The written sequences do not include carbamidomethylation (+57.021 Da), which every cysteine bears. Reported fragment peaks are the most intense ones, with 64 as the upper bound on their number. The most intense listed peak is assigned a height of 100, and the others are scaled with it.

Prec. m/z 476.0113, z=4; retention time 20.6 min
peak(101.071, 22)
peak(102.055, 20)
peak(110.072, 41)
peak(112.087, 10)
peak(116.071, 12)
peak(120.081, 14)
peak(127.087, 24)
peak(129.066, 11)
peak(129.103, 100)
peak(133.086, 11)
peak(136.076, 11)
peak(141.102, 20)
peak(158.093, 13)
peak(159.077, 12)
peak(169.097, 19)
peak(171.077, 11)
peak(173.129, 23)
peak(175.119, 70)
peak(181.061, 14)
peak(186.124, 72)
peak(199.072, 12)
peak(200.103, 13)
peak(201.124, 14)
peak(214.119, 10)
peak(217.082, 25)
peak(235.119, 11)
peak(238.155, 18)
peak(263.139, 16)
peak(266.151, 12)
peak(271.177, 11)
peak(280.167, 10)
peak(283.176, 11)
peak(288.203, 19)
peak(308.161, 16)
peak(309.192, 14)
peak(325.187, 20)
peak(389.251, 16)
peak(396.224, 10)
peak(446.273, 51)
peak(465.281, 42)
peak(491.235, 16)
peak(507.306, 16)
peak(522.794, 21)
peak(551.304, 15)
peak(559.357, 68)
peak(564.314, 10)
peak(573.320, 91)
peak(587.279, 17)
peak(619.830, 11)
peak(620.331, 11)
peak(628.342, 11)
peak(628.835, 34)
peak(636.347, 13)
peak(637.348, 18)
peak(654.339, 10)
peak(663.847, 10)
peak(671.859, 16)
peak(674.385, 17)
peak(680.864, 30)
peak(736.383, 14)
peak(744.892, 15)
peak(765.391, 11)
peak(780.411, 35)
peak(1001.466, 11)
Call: NVKAQSQTDRVDLGTLR - 99%
Molecular formula: C78H137N27O28; Calculated monoisotopic mass: 1900.0126 Da; Precursor mass error: +1.8 ppm; Explained intensity: 58%; Cleavages seen: 14 of 16; Source protein: HLA class I histocompatibility antigen, A alpha chain (HLA-A, P04439); Species: Homo sapiens; Order not fixed by the main ion series: N1-V2, R10-V11
Fragment matches:
* 573.320 = y10 2+
* 186.124 = a2
* 175.119 = y1
* 559.357 = y5
* 446.273 = y4
* 465.281 = y8 2+
* 780.411 = y14 2+
* 628.835 = y11-NH3 2+
* 680.864 = y12 2+
* 217.082 = TD internal
* 101.071 = Q immonium
* 522.794 = y9 2+
* 325.187 = b3-NH3
* 288.203 = y2
* 637.348 = y11 2+
* 674.385 = y6
* 389.251 = y3
* 671.859 = y12-H2O 2+
* 744.892 = y13 2+
* 736.383 = y13-NH3 2+
* 158.093 = y1-NH3
* 200.103 = AQ internal
* 199.072 = TD-H2O internal
* 159.077 = GT internal
* 628.342 = b6
* 271.177 = y2-NH3
* 564.314 = y10-H2O 2+
* 396.224 = b4-NH3
* 112.087 = R-NH3 immonium
* 214.119 = b2

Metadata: The sample was taken from Homo sapiens. Recorded for this sample: strain: EBV-transformed B-lymphoblastoid cell line; material: cells; medium: RPMI with 10% fetal calf serum; extract: HLA-DQ bound peptides, anti-DQ affinity purification and acid elution; method: nano-LC C18, Q Exactive data-dependent acquisition, positive mode. The technique used to fragment the peptides was HCD.